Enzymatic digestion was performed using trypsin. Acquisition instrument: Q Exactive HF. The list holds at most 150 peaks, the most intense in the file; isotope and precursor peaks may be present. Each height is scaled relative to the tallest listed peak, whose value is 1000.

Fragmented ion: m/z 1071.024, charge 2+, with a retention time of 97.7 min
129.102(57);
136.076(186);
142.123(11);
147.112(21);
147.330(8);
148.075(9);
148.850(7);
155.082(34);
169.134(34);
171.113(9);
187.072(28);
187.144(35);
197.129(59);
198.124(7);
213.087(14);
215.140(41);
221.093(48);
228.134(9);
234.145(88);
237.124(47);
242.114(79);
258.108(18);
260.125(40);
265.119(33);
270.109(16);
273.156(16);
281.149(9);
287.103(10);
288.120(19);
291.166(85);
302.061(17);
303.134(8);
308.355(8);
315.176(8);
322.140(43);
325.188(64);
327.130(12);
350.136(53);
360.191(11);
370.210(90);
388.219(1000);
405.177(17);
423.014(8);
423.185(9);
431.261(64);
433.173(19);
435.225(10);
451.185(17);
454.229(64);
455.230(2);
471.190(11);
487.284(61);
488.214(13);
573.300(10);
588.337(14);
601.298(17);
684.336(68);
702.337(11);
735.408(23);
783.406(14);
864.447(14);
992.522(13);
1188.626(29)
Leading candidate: ITYGETGGSSPVQEFTVPGSK
Estimated confidence: 0.99
Modified residues: none
Formula: C94H145N23O34
Calculated mass: 2140.0324 Da
Neutral mass: 2140.033 Da
Residues whose order the peaks leave open: I1-T2, Y3-G4, E5-S10, P11-Q13
Fragment assignments:
129.102	y(1)-H2O
136.076	Imm-Y
147.112	y(1)
155.082	internal PG
187.072	internal GE
187.144	a(2)
197.129	b(2)-H2O
215.140	b(2)
221.093	internal YG
228.134	internal VQ
234.145	y(2)
237.124	internal TY-CO
242.114	internal PGS
258.108	internal QE
265.119	internal TY
270.109	internal GET-H2O
273.156	y(3)-H2O
288.120	internal GET
291.166	y(3)
322.140	internal TYG
325.188	internal PVQ
350.136	internal YGE
360.191	b(3)-H2O
370.210	y(4)-H2O
388.219	y(4)
405.177	internal QEF
435.225	b(4)
451.185	internal TYGE
454.229	internal PVQE
455.230	internal PVQE M+1
487.284	y(5)
588.337	y(6)
601.298	internal PVQEF
735.408	y(7)
864.447	y(8)
1188.626	y(11)